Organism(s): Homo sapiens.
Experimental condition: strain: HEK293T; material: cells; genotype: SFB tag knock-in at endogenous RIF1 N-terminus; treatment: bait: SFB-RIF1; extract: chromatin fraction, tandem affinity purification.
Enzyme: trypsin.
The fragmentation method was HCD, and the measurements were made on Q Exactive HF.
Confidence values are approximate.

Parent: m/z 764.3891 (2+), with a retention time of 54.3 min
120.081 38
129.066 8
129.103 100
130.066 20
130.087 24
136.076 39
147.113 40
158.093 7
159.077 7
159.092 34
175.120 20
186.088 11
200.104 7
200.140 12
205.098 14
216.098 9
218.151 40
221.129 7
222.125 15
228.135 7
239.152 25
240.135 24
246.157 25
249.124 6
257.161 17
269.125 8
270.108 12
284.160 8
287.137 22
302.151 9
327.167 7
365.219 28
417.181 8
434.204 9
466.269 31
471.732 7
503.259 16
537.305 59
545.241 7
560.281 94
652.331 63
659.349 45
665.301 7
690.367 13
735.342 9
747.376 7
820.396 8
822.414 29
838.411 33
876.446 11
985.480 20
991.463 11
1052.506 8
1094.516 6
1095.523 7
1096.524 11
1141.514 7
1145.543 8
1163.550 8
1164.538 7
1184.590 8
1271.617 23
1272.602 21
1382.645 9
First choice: KQSAQFWN(+0.98)ATFAK - near certain, 99%
Modified residues: deamidation on N8 | Chemical formula: C71H102N18O20 | Explained intensity: 62% | Cleavages seen: 10 of 12 | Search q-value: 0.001 | Protein's organism: Homo sapiens | Residues the ladder does not order: K1-Q2, A4-Q5
Marked peaks: imm(F) 120.08, y_1-18 129.10, y_1-17 130.09, y_1 147.11, SA internal 159.08, imm(W) 159.09, AQ internal 200.10, y_2-18 200.14, QS internal 216.10, y_2 218.15, TF-28 internal 221.13, b_2-18 239.15, b_2-17 240.14, TF internal 249.12, b_2 257.16, QSA-18 internal 269.13, QSA internal 287.14, b_3-17 327.17, y_3 365.22, SAQF internal 434.20, y_4 466.27, y_5 537.31, y_6 652.33, b_6 690.37, y_7-18 820.40, y_7 838.41, b_7 876.45, y_8 985.48, b_8 991.46, y_9-18 1095.52, y_9-17 1096.52, b_10-18 1145.54, b_10 1163.55, y_10 1184.59, y_11 1271.62, y_12-17 1382.65